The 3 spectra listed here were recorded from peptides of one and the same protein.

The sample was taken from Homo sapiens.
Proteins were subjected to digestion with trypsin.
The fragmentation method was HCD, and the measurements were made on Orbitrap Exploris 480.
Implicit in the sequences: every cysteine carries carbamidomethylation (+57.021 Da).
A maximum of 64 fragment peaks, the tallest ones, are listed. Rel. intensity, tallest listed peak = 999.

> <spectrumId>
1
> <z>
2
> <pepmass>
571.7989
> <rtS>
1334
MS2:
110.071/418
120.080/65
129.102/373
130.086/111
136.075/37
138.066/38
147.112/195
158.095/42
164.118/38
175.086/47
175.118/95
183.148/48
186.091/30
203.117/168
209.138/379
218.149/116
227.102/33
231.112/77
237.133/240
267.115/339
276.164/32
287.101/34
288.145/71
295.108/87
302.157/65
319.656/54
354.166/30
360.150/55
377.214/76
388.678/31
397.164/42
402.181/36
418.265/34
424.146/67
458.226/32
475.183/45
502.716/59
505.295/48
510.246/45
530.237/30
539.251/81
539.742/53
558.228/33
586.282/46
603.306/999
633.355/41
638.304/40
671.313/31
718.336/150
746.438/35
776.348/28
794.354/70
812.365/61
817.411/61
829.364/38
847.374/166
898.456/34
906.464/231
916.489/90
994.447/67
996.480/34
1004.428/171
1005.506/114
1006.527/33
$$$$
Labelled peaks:
  147.112 y1
  218.149 y2
  418.265 y4
  505.295 y5
  633.355 y6
  746.438 y7
  906.464 y8
  237.133 b2
  397.164 b3
  510.246 b4
  638.304 b5
  319.656 b5(2+)
  812.365 b7
  996.480 b9
  129.102 y1-18
  130.086 y1-17
  354.166 b6-18(2+)
  794.354 b7-18
  209.138 a2
  402.181 internal-CIQ
  110.071 imm(H)
ID: HVCIQSSLAK (confidence 0.99)
Likely interfering peptide: M[Oxidation]FEDPETTR (2+, m/z 571.24): y1 175.118, y2 276.164, b2 295.108, y3 377.214, y5 603.306, y6 718.336, y7 847.374, y8 994.447

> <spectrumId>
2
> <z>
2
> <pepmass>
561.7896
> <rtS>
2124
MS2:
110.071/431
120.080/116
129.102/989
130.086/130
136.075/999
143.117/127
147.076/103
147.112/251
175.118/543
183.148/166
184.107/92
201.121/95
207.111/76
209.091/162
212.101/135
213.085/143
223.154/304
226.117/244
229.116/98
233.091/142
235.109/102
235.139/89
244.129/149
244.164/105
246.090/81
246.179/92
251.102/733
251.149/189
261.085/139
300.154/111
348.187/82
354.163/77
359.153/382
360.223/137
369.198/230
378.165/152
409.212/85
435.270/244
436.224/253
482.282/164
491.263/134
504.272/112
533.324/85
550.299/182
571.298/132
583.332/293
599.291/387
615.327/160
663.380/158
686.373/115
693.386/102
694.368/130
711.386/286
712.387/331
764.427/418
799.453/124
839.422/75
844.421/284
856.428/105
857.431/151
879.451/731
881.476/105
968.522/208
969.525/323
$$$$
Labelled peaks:
  175.118 y1
  435.270 y3
  550.299 y4
  663.380 y5
  764.427 y6
  879.451 y7
  504.272 y8(2+)
  244.129 b2
  359.153 b3
  226.117 b2-18
  120.080 imm(F)
ID: DKDTLDFIR (confidence 0.99)
Likely interfering peptide: HIANYISGIQTIGHR (3+, m/z 560.63): b2 251.149, y3 369.198, y4 482.282, y5 583.332, b5 599.291, y6 711.386, b8 856.428, y9 968.522

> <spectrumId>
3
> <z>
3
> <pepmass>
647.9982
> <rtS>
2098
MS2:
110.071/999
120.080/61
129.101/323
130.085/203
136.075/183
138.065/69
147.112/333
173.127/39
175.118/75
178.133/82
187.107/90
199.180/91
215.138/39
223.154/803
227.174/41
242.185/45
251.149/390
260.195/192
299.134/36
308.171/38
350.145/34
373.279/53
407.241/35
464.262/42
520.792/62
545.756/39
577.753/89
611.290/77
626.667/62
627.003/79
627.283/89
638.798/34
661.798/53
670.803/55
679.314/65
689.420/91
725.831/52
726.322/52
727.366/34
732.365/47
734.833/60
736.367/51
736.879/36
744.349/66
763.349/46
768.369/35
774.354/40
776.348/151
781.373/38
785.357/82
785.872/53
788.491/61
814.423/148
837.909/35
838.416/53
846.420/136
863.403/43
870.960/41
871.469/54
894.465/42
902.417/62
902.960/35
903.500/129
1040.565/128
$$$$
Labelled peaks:
  147.112 y1
  260.195 y2
  373.279 y3
  689.420 y6
  788.491 y7
  903.500 y8
  1040.565 y9
  520.792 y9(2+)
  768.369 y13(2+)
  846.420 y15(2+)
  902.960 y16(2+)
  251.149 b2
  308.171 b3
  407.241 b4
  464.262 b5
  611.290 b6
  774.354 b7
  902.417 b8
  577.753 b10(2+)
  627.283 b11(2+)
  670.803 b12(2+)
  734.833 b13(2+)
  785.357 b14(2+)
  129.101 y1-18
  130.085 y1-17
  242.185 y2-18
  814.423 y15-64(2+)
  837.909 y15-17(2+)
  870.960 y16-64(2+)
  838.416 b8-64
  661.798 b12-18(2+)
  725.831 b13-18(2+)
  726.322 b13-17(2+)
  776.348 b14-18(2+)
  223.154 a2
  626.667 prec-64(3+)
  187.107 internal-VS
  199.180 internal-LL-28
  215.138 internal-TL
  227.174 internal-LL
  110.071 imm(H)
  136.075 imm(Y)
  627.003 prec-64(3+) isotope
  871.469 y16-64(2+) isotope
ID: HIGVGM[Oxidation]YQHDVSQTLLK (confidence 0.99)

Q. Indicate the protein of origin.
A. S1 RNA-binding domain-containing protein 1 (SRBD1, Q8N5C6).

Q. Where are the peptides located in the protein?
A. DKDTLDFIR (380-388), HVCIQSSLAK (395-404), HIGVGMYQHDVSQTLLK (676-692).

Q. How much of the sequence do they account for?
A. A total of 36 of 995 residues (4%).